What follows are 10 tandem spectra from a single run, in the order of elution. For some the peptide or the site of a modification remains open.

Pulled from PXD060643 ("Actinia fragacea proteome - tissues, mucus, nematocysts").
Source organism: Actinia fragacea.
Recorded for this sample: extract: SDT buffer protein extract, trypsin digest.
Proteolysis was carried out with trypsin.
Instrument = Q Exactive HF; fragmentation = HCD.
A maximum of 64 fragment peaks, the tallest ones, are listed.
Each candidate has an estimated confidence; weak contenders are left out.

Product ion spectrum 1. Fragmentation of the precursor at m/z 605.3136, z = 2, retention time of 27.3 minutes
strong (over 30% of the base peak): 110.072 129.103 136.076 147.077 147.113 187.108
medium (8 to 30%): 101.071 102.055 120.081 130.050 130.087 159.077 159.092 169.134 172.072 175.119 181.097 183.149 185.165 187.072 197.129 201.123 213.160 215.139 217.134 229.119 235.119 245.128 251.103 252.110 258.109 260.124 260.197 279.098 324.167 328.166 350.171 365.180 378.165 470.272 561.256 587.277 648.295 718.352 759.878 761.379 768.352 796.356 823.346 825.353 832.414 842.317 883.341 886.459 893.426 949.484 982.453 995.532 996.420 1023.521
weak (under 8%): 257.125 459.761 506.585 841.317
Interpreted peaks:
m/z 187.108: y2+ +PA
m/z 324.167: y3+ +H
m/z 982.453: y9+
m/z 886.459: b8+
m/z 1023.521: b9+ +H
m/z 995.532: a9+
m/z 110.072: imm H
m/z 159.092: imm W
Top candidate: KVAC[Carbamidomethyl]IGAWHPA 0.45

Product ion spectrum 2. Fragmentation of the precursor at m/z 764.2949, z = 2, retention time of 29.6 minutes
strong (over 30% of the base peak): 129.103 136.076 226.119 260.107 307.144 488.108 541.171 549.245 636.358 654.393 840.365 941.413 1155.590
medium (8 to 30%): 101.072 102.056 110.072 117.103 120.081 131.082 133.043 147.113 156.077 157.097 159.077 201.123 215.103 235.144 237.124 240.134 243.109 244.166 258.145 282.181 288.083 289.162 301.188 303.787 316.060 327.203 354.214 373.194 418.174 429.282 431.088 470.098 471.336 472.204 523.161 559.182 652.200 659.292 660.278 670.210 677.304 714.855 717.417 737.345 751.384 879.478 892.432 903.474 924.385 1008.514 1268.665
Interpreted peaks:
m/z 147.113: y1+ +K
m/z 307.144: y2+ +C[Carbamidomethyl]
m/z 549.245: y4+ +NQ
m/z 677.304: y5+ +Q
m/z 840.365: y6+ +Y
m/z 941.413: y7+ +T
m/z 316.060: b3+ +C[Pyro-carbamidomethyl]GD
m/z 431.088: b4+ +D
m/z 488.108: b5+ +G
m/z 129.103: y1-H2O+
m/z 418.174: y3-NH3+
m/z 660.278: y5-NH3+
m/z 924.385: y7-NH3+
m/z 470.098: b5-H2O+
m/z 670.210: b7-H2O+
m/z 240.134: internal GVT-H2O
m/z 258.145: internal GVT
m/z 288.083: internal GDD
m/z 101.072: imm Q
m/z 133.043: imm C(cam)
m/z 136.076: imm Y
Top candidate: C[Pyro-carbamidomethyl]GDDGVTYQNQC[Carbamidomethyl]K 0.70

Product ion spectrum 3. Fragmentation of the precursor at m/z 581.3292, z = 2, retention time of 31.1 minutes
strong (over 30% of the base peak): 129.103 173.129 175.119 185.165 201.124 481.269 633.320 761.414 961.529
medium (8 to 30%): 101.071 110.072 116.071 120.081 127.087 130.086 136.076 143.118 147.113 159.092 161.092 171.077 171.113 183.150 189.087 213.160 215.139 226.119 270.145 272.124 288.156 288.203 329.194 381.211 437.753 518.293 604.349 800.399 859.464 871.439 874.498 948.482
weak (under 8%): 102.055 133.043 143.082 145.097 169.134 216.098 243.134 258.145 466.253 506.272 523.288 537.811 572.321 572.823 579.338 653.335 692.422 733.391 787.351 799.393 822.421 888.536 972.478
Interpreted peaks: -
Top candidate: unassigned

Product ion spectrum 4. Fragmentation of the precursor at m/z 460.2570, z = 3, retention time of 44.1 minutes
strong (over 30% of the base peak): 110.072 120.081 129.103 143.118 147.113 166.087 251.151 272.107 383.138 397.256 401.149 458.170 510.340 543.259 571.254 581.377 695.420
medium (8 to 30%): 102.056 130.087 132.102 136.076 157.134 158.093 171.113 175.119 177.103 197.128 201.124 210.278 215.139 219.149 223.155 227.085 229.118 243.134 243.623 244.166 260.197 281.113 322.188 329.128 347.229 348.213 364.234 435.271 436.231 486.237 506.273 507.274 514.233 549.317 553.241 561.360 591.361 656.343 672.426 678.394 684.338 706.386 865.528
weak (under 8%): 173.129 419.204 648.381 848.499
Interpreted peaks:
m/z 147.113: y1+ +K
m/z 260.197: y2+ +I
m/z 397.256: y3+ +H
m/z 510.340: y4+ +L
m/z 581.377: y5+ +A
m/z 695.420: y6+ +N
m/z 348.213: y6++
m/z 865.528: y8+ +GI
m/z 272.107: b2+ +C[Pyro-carbamidomethyl]K
m/z 401.149: b3+ +E
m/z 514.233: b4+ +I
m/z 571.254: b5+ +G
m/z 684.338: b6+ +I
m/z 129.103: y1-H2O+
m/z 130.087: y1-NH3+
m/z 678.394: y6-NH3+
m/z 848.499: y8-NH3+
m/z 383.138: b3-H2O+
m/z 553.241: b5-H2O+
m/z 486.237: a4+
m/z 543.259: a5+
m/z 656.343: a6+
m/z 143.118: internal IG-CO
m/z 171.113: internal IG
m/z 215.139: internal EI-CO
m/z 223.155: internal LH-CO
m/z 243.134: internal EI
m/z 251.151: internal LH
m/z 322.188: internal ALH
m/z 364.234: internal LHI
m/z 435.271: internal ALHI
m/z 436.231: internal NALH
m/z 102.056: imm E
m/z 110.072: imm H
Top candidate: C[Pyro-carbamidomethyl]KEIGINALHIK 0.75

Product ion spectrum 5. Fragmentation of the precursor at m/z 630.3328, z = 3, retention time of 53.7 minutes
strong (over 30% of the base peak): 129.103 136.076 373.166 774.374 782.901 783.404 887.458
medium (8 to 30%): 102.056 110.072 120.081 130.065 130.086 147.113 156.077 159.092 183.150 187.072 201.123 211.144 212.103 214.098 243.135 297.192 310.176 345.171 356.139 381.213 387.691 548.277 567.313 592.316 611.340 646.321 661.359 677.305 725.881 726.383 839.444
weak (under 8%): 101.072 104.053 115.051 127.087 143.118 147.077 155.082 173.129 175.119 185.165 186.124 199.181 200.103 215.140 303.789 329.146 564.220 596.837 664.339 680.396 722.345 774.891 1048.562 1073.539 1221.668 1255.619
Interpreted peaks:
m/z 147.113: y1+ +K
m/z 310.176: y2+ +Y
m/z 381.213: y3+ +A
m/z 567.313: y5+ +SV
m/z 680.396: y6+ +L
m/z 596.837: y10++
m/z 661.359: y11++ +E
m/z 725.881: y12++ +E
m/z 782.901: y13++ +N
m/z 839.444: y14++ +L
m/z 592.316: y15+++ +P
m/z 115.051: b2+ +GG
m/z 212.103: b3+ +P
m/z 129.103: y1-H2O+
m/z 130.086: y1-NH3+
m/z 147.077: y2-NH3++
m/z 102.056: imm E
m/z 136.076: imm Y
m/z 726.383: y12++ iso1
m/z 783.404: y13++ iso1
Top candidate: GGPLNEEERNLLSVAYK 0.99

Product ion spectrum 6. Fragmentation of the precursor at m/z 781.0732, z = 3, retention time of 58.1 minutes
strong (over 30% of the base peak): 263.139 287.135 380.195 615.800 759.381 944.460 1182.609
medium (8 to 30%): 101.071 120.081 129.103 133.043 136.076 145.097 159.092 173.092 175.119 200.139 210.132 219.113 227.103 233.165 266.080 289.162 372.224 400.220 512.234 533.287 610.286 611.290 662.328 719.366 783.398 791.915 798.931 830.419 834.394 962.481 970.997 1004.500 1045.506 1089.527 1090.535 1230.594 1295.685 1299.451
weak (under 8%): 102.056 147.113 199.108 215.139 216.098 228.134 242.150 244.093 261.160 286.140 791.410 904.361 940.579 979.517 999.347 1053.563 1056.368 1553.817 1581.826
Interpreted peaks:
m/z 175.119: y1+ +R
m/z 289.162: y3+ +GG
m/z 533.287: y5+ +ML
m/z 662.328: y6+ +E
m/z 759.381: y7+ +P
m/z 380.195: y7++
m/z 830.419: y8+ +A
m/z 944.460: y9+ +N
m/z 1045.506: y10+ +T
m/z 970.997: y18++
m/z 173.092: b2+ +TA
m/z 287.135: b3+ +N
m/z 400.220: b4+ +I
m/z 1053.563: b10+
m/z 1182.609: b11+ +E
m/z 1295.685: b12+ +I
m/z 1581.826: b15+ +TNA
m/z 791.410: b15++
m/z 962.481: y18-NH3++
m/z 145.097: a2+
m/z 372.224: a4+
m/z 199.108: internal PE-CO
m/z 200.139: internal NI-CO
m/z 215.139: internal IT
m/z 216.098: internal TN
m/z 227.103: internal PE
m/z 228.134: internal NI
m/z 102.056: imm E
m/z 791.915: b15++ iso1
Top candidate: TANIPVRDVSEITNAPEMLGGR selected as M+1 0.99

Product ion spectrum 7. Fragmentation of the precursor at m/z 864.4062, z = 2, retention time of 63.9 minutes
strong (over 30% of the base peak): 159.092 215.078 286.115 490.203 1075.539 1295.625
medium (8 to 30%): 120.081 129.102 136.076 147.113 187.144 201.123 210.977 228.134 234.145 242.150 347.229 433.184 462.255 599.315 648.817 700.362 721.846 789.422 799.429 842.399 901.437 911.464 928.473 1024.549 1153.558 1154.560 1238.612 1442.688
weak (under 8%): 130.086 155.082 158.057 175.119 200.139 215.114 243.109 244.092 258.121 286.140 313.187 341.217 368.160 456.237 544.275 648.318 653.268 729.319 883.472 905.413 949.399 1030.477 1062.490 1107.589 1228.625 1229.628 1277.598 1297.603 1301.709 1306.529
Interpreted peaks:
m/z 147.113: y1+ +K
m/z 234.145: y2+ +S
m/z 347.229: y3+ +I
m/z 462.255: y4+ +D
m/z 599.315: y5+ +H
m/z 700.362: y6+ +T
m/z 799.429: y7+ +V
m/z 928.473: y8+ +E
m/z 1075.539: y9+ +F
m/z 1238.612: y10+ +Y
m/z 1295.625: y11+ +G
m/z 648.318: y11++
m/z 1442.688: y12+ +F
m/z 721.846: y12++
m/z 158.057: b2+ +[Carbamyl]-GG
m/z 215.078: b3+ +G
m/z 286.115: b4+ +A
m/z 433.184: b5+ +F
m/z 490.203: b6+ +G
m/z 653.268: b7+ +Y
m/z 129.102: y1-H2O+
m/z 130.086: y1-NH3+
m/z 258.121: a4+
m/z 201.123: internal VT
m/z 368.160: internal FGY
m/z 120.081: imm F
m/z 136.076: imm Y
m/z 648.817: y11++ iso1
Top candidate: [Carbamyl]-GGGAFGYFEVTHDISK 0.90

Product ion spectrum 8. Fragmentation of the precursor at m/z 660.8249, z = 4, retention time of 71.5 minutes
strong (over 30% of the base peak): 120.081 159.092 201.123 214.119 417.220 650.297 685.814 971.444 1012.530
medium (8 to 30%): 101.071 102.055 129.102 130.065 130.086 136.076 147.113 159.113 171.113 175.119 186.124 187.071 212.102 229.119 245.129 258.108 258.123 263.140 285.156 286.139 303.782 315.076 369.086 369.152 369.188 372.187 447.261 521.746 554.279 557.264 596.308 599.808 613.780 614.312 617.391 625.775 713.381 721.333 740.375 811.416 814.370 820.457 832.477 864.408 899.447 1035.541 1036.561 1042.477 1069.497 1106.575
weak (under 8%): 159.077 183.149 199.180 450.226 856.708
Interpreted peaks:
m/z 175.119: y1+ +R
m/z 417.220: y4+ +GAN
m/z 554.279: y5+ +H
m/z 740.375: y7+ +SV
m/z 811.416: y8+ +A
m/z 971.444: y9+ +C[Carbamidomethyl]
m/z 1042.477: y10+ +A
m/z 521.746: y10++
m/z 557.264: y11++ +A
m/z 650.297: y13++ +GE
m/z 685.814: y14++ +A
m/z 721.333: y15++ +A
m/z 814.370: y16++ +W
m/z 258.123: b5++
m/z 614.312: b6+ +V
m/z 713.381: b7+ +V
m/z 899.447: b9+ +EG
m/z 450.226: b9++
m/z 1012.530: b10+ +L
m/z 599.808: b11++ +W
m/z 596.308: b6-H2O+
m/z 159.077: internal AS
m/z 171.113: internal GL
m/z 186.124: internal GK
m/z 187.071: internal EG
m/z 201.123: internal VE-CO
m/z 229.119: internal VE
m/z 258.108: internal AGE
m/z 286.139: internal VEG
m/z 102.055: imm E
m/z 159.092: imm W
Top candidate: N[Deamidated]GKDVVVEGLWAAGEAAC[Carbamidomethyl]ASVHGANR selected as M+1 0.90

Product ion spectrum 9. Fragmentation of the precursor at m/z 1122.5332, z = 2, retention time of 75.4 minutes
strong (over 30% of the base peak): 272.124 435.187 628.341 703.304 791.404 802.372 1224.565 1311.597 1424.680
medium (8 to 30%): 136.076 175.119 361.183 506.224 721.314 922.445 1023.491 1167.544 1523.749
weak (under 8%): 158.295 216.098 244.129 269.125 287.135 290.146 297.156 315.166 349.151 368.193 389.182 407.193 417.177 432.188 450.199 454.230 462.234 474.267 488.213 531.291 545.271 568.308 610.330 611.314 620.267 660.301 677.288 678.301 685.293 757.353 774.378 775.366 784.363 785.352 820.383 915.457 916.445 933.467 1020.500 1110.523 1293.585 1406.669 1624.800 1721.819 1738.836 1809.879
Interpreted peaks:
m/z 175.119: y1+ +R
m/z 290.146: y2+ +D
m/z 361.183: y3+ +A
m/z 474.267: y4+ +I
m/z 531.291: y5+ +G
m/z 628.341: y6+ +P
m/z 791.404: y7+ +Y
m/z 922.445: y8+ +M
m/z 1023.491: y9+ +T
m/z 1110.523: y10+ +S
m/z 1167.544: y11+ +G
m/z 1224.565: y12+ +G
m/z 1311.597: y13+ +S
m/z 1424.680: y14+ +L
m/z 1523.749: y15+ +V
m/z 1624.800: y16+ +T
m/z 1738.836: y17+ +N
m/z 1809.879: y18+ +A
m/z 272.124: b2+ +[Carbamyl]-DL
m/z 435.187: b3+ +Y
m/z 506.224: b4+ +A
m/z 620.267: b5+ +N
m/z 721.314: b6+ +T
m/z 820.383: b7+ +V
m/z 933.467: b8+ +L
m/z 1020.500: b9+ +S
m/z 610.330: y6-H2O+
m/z 611.314: y6-NH3+
m/z 774.378: y7-NH3+
m/z 1293.585: y13-H2O+
m/z 1406.669: y14-H2O+
m/z 1721.819: y17-NH3+
m/z 417.177: b3-H2O+
m/z 488.213: b4-H2O+
m/z 703.304: b6-H2O+
m/z 802.372: b7-H2O+
m/z 915.457: b8-H2O+
m/z 916.445: b8-NH3+
m/z 244.129: a2+
m/z 407.193: a3+
m/z 216.098: internal NT
m/z 269.125: internal ANT-H2O
m/z 287.135: internal ANT
m/z 297.156: internal NTV-H2O
m/z 315.166: internal NTV
m/z 349.151: internal YAN
m/z 450.199: internal YANT
m/z 454.230: internal PGIAD
m/z 462.234: internal LYAN
m/z 136.076: imm Y
Top candidate: [Carbamyl]-DLYANTVLSGGSTMYPGIADR 0.80

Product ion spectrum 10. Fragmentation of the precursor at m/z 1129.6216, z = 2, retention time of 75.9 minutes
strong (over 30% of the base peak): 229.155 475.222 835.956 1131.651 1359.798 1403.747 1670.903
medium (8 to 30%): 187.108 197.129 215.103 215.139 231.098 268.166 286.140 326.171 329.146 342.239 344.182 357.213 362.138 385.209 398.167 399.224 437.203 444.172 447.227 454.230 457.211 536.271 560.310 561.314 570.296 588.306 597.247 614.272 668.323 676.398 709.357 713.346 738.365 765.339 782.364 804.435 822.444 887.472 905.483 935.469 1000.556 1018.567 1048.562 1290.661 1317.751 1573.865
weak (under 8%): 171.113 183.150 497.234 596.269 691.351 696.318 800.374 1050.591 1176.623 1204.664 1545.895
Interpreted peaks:
m/z 229.155: y2+ +PL
m/z 342.239: y3+ +L
m/z 1050.591: y11+
m/z 1359.798: y14+ +PVI
m/z 1545.895: y16+ +SV
m/z 171.113: b2+ +GL
m/z 286.140: b3+ +D
m/z 385.209: b4+ +V
m/z 614.272: b6+ +ND
m/z 713.346: b7+ +V
m/z 800.374: b8+ +S
m/z 596.269: b6-H2O+
m/z 597.247: b6-NH3+
m/z 696.318: b7-NH3+
m/z 782.364: b8-H2O+
m/z 357.213: a4+
m/z 329.146: internal DVN
m/z 444.172: internal DVND
m/z 561.314: internal PVIGGH
Top candidate: GLDVNDVSVPVIGGHSGVTILPL 0.90